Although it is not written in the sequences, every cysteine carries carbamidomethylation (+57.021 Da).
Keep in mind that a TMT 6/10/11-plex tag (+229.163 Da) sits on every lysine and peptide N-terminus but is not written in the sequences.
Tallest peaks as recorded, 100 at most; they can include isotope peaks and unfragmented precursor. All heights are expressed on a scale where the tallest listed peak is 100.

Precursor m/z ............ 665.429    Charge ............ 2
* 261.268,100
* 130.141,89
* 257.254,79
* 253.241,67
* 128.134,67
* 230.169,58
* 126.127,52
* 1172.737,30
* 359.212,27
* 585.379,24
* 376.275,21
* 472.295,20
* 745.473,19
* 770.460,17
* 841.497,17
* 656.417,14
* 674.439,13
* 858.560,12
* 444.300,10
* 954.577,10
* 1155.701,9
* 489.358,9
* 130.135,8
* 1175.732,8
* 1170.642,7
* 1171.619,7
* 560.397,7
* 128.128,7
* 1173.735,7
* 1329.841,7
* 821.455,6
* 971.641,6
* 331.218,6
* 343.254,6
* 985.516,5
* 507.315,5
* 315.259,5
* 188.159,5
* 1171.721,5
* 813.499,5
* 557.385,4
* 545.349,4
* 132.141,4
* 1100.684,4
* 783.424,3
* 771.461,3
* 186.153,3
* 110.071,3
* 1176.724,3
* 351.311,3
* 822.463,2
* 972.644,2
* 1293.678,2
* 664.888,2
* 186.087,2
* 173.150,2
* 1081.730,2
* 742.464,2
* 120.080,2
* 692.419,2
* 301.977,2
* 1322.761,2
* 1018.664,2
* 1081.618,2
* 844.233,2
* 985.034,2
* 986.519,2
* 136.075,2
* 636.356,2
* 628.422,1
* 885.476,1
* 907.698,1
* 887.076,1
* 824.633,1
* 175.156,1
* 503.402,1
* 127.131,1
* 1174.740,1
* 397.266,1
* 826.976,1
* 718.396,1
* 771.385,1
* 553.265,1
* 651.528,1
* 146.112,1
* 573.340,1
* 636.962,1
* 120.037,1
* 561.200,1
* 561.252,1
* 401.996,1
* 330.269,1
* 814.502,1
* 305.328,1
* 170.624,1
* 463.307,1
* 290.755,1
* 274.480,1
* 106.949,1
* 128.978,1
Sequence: ELLANALK - secure
Modified residues: only the fixed ones | Formula: C55[13C]8H110N12[15N]2O16 | Bond coverage: 7 of 7 | Protein's organism: Mytilus galloprovincialis | Observed mass: 1328.843 Da
Peaks accounted for: 126.127: tag reporter, 127.131: tag reporter, 128.128: tag reporter, 128.134: tag reporter, 130.135: tag reporter, 130.141: tag reporter, 230.169: whole tag, 331.218: a1, 359.212: b1, 376.275: y1, 444.300: a2, 472.295: b2, 489.358: y2, 557.385: a3, 560.397: y3, 585.379: b3, 628.422: a4, 656.417: b4, 674.439: y4, 742.464: a5, 745.473: y5, 770.460: b5, 771.461: b5 isotope, 813.499: a6, 814.502: a6 isotope, 841.497: b6, 858.560: y6, 954.577: b7, 971.641: y7, 972.644: y7 isotope, 1329.841: precursor
Likely also present: LTTFEMK [z=2] - 507.315: y2, 545.349: b3, 636.356: y3, 692.419: b4, 783.424: y4, 821.455: b5, 985.516: y6

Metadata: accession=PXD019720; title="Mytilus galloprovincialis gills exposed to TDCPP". The analysed material came from Mytilus galloprovincialis. Proteins were subjected to digestion with trypsin. Run on LTQ Orbitrap Elite.